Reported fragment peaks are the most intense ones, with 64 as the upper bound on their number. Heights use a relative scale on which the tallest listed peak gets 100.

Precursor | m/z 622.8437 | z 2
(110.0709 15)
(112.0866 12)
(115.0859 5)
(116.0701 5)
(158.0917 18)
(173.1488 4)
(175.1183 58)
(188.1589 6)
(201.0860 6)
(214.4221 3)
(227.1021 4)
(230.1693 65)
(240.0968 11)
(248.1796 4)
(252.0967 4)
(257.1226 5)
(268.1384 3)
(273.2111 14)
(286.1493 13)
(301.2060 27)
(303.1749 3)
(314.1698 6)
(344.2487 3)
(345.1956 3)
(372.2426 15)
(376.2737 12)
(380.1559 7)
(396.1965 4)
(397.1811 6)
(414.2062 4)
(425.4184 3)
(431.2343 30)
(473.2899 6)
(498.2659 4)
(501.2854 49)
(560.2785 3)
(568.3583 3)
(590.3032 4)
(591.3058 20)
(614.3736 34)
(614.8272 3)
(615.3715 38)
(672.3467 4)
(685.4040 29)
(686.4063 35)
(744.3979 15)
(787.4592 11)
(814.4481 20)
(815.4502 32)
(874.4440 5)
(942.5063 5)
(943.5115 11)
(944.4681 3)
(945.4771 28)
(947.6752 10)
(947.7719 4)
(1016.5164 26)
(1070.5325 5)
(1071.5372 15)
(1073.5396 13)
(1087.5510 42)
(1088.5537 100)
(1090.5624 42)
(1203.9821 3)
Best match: (+229.16)-AAELAEQQR [0.99]
Calculated monoisotopic mass: 1243.6724 Da; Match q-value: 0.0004; Protein's organism: Chlamydomonas reinhardtii; Residues the ladder does not order: none
Assigned peaks:
tag ion: 230.1693
y1: 175.1183
b3: 501.2854
b4: 614.3736
y3: 431.2343
b5: 685.4040
b1: 301.2060
b6: 814.4481
y1-NH3: 158.0917
b2: 372.2426
y6: 744.3979
a1: 273.2111
y2-NH3: 286.1493
imm R-NH3: 112.0866
a3: 473.2899
int AEL: 314.1698
b7: 942.5063
y3-NH3: 414.2062
y2: 303.1749
a2: 344.2487
y8: 944.4681
y4: 560.2785

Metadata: In terms of species, the sample is from Chlamydomonas reinhardtii. The peptides come from proteins digested with trypsin. MS2 fragmentation method: HCD.